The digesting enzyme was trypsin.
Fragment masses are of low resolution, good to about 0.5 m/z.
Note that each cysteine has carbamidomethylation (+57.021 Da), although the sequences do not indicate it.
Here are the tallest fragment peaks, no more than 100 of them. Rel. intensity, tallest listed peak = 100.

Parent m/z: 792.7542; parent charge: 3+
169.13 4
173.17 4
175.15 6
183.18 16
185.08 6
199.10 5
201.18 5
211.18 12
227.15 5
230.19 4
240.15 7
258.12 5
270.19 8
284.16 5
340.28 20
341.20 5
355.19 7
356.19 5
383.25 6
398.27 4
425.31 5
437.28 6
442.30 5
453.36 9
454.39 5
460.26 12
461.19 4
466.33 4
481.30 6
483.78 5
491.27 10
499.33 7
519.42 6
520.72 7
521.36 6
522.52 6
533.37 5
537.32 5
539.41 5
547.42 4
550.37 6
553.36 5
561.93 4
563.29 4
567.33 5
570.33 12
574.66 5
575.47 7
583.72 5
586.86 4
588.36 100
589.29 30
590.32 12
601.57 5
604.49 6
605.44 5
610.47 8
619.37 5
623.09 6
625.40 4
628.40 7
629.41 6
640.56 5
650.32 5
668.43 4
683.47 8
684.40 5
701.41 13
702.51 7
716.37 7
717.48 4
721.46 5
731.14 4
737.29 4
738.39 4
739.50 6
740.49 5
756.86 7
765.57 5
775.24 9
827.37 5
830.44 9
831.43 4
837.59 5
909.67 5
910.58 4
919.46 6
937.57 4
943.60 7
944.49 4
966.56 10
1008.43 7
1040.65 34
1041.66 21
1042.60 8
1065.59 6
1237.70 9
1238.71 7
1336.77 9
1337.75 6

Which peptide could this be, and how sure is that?
KTPATPSPEGVTAVPLEIPPCSK - 99%

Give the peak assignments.
588.36 [y5], 1040.65 [y9], 589.29 [y5 13C], 1041.66 [y9 13C], 701.41 [y6], 570.33 [y5-H2O or y10 2+], 491.27 [y4], 966.56 [b10], 1336.77 [b14], 1237.70 [b13], 830.44 [y7], 683.47 [b7], 499.33 [b5], 1238.71 [b13 13C], 702.51 [y6 13C], 1337.75 [b14 13C], 1065.59 [b11], 481.30 [b5-H2O], 619.37 [b13 2+], 533.37 [b11 2+], 831.43 [y7 13C], 398.27 [b4], 230.19 [b2]

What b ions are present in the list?
b2, b4, b5, b7, b10, b11, b13 and b14.

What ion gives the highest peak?
m/z 588.36 is labelled y5, which refers to the last 5 residues (PPCSK), charge 1+.

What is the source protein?
Nascent polypeptide-associated complex subunit alpha, muscle-specific form (Naca, P70670), residues 991 to 1013.

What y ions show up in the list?
y4, y5, y6, y7 and y9.